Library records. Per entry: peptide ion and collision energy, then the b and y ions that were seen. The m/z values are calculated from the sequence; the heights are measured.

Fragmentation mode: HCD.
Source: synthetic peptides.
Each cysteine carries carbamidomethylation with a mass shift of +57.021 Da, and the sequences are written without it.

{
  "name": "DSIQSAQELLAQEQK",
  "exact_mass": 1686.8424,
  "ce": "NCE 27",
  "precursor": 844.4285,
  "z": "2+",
  "peaks": [[147.113, 11, "y1"], [203.066, 11, "b2"], [275.171, 13, "y2"], [316.150, 22, "b3"], [404.214, 18, "y3"], [444.209, 15, "b4"], [531.241, 18, "b5"], [532.273, 39, "y4"], [603.310, 97, "y5"], [686.857, 16, "y12(2+)"], [716.394, 71, "y6"], [743.399, 10, "y13(2+)"], [829.478, 42, "y7"], [859.379, 15, "b8"], [958.520, 53, "y8"], [972.463, 11, "b9"], [1085.547, 15, "b10"], [1086.579, 62, "y9"], [1157.616, 54, "y10"], [1244.648, 100, "y11"], [1372.707, 34, "y12"]]
}

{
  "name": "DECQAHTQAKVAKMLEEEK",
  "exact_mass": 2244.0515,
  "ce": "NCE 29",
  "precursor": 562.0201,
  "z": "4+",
  "peaks": [[147.113, 20, "y1"], [245.077, 32, "b2"], [276.155, 13, "y2"], [389.686, 3, "y6(2+)"], [402.225, 2, "y10(3+)"], [405.107, 5, "b3"], [405.198, 4, "y3"], [453.734, 2, "y7(2+)"], [502.273, 4, "y13(3+)"], [547.959, 13, "y14(3+)"], [571.638, 17, "y15(3+)"], [602.834, 8, "y10(2+)"], [614.324, 11, "y16(3+)"], [638.352, 7, "y11(2+)"], [647.325, 7, "y5"], [667.668, 100, "y17(3+)"], [702.382, 5, "y12(2+)"], [710.682, 5, "y18(3+)"], [752.906, 9, "y13(2+)"], [778.365, 10, "y6"], [821.435, 4, "y14(2+)"], [856.954, 7, "y15(2+)"], [906.460, 4, "y7"], [977.497, 6, "y8"], [1076.566, 4, "y9"]]
}

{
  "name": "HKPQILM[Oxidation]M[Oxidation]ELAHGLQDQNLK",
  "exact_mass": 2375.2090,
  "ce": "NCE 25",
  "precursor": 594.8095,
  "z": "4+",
  "peaks": [[147.113, 14, "y1"], [266.161, 29, "b2"], [302.682, 29, "b5(2+)"], [359.224, 29, "b6(2+)"], [487.916, 43, "b12(3+)"], [502.298, 29, "y4"], [506.923, 29, "b13(3+)"], [526.778, 14, "y9(2+)"], [553.932, 29, "y14(3+)"], [591.627, 29, "y15(3+)"], [604.357, 29, "b5"], [618.838, 14, "y11(2+)"], [625.647, 43, "b16(3+)"], [662.841, 29, "b11(2+)"], [704.359, 43, "y18(3+)"], [745.384, 14, "y6"], [756.877, 43, "y13(2+)"], [830.395, 100, "y14(2+)"], [886.937, 43, "y15(2+)"], [915.489, 43, "y8"]]
}

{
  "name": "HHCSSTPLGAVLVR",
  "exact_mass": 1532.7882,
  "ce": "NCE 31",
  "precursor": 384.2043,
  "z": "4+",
  "peaks": [[175.119, 34, "y1"], [194.139, 2, "y3(2+)"], [243.674, 2, "y4(2+)"], [261.598, 7, "b4(2+)"], [274.187, 40, "y2"], [275.125, 19, "b2"], [305.114, 2, "b5(2+)"], [355.637, 16, "b6(2+)"], [387.271, 100, "y3"], [404.164, 5, "b7(2+)"], [435.156, 1, "b3"], [460.706, 6, "b8(2+)"], [486.340, 38, "y4"], [489.217, 17, "b9(2+)"], [522.188, 8, "b4"], [524.735, 1, "b10(2+)"], [557.377, 10, "y5"], [609.220, 7, "b5"], [614.398, 52, "y6"], [710.267, 27, "b6"], [977.426, 4, "b9"], [1048.463, 1, "b10"]]
}

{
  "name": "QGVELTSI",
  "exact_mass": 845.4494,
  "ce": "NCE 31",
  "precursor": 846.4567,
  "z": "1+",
  "peaks": [[132.102, 6, "y1"], [186.087, 43, "b2"], [219.134, 22, "y2"], [285.156, 100, "b3"], [320.182, 24, "y3"], [414.198, 88, "b4"], [433.266, 7, "y4"], [527.282, 28, "b5"], [562.308, 9, "y5"], [628.330, 15, "b6"], [715.362, 16, "b7"]]
}